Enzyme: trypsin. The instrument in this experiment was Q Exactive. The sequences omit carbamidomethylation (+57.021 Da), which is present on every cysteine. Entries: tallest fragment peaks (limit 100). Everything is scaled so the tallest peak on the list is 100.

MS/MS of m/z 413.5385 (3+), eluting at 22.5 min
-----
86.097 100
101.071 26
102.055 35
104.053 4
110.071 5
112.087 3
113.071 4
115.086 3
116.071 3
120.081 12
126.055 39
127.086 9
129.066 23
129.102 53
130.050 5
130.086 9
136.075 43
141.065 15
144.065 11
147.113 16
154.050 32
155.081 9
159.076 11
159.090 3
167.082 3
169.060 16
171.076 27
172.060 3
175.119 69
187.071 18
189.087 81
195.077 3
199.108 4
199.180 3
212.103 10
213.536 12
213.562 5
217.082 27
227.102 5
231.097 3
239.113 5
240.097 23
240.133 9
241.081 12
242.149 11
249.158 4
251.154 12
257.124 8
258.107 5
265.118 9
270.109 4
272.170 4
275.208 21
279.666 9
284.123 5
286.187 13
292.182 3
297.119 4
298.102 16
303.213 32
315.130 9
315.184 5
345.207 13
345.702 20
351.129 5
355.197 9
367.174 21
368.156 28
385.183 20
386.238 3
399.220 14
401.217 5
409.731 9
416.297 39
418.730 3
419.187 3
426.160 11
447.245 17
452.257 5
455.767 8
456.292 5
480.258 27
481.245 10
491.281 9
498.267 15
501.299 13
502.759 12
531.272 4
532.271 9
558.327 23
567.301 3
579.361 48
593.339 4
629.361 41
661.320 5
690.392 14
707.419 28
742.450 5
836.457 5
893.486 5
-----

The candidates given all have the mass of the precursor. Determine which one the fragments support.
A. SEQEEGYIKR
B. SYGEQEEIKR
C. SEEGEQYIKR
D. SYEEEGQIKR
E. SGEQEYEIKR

Choice C, SEEGEQYIKR. Matched ions (b and y): 5 for A, 3 for B, 10 for C, 3 for D and 3 for E.

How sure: confident, 99%
Fragment ions: 86.10 (immonium L/I), 101.07 (immonium Q), 102.06 (immonium E), 112.09 (immonium R-NH3), 136.08 (immonium Y), 175.12 (y1), 189.09 (a2), 217.08 (b2), 286.19 (y2-NH3), 297.12 (int GEQ-H2O), 303.21 (y2), 315.13 (int GEQ), 345.70 (y5-NH3++), 409.73 (y6-H2O++), 416.30 (y3), 418.73 (y6++), 447.25 (y7++), 502.76 (y8-H2O++), 579.36 (y4), 690.39 (y5-NH3), 707.42 (y5), 836.46 (y6), 893.49 (y7)